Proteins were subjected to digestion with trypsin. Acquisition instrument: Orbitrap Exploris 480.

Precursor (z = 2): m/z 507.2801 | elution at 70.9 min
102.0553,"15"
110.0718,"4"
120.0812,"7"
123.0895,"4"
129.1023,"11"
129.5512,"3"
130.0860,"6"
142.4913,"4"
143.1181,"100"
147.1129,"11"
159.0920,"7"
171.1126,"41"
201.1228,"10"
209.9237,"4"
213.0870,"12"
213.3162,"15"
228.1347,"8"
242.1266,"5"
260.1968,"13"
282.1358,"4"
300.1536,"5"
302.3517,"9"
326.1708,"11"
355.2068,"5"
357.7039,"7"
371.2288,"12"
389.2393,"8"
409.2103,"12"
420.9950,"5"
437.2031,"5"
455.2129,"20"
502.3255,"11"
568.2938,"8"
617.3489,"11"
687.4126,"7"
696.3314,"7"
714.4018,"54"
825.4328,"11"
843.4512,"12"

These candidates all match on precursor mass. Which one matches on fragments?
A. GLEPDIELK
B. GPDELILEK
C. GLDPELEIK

A
In terms of matched b and y ions, the counts are 10 for A, 3 for B and 6 for C.

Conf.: 99%
Labelled peaks:
a2: 143.1181
y6: 714.4018
b2: 171.1126
int. LEPD: 455.2129
E immonium: 102.0553
y2: 260.1968
int. PD: 213.0870
y7: 843.4512
y3-H2O: 371.2288
y1: 147.1129
y1-H2O: 129.1023
int. PDI: 326.1708
y7-H2O: 825.4328
y5: 617.3489
y4: 502.3255
y3: 389.2393
int. PDIEL: 568.2938
y6(2+): 357.7039
y1-NH3: 130.0860
b3: 300.1536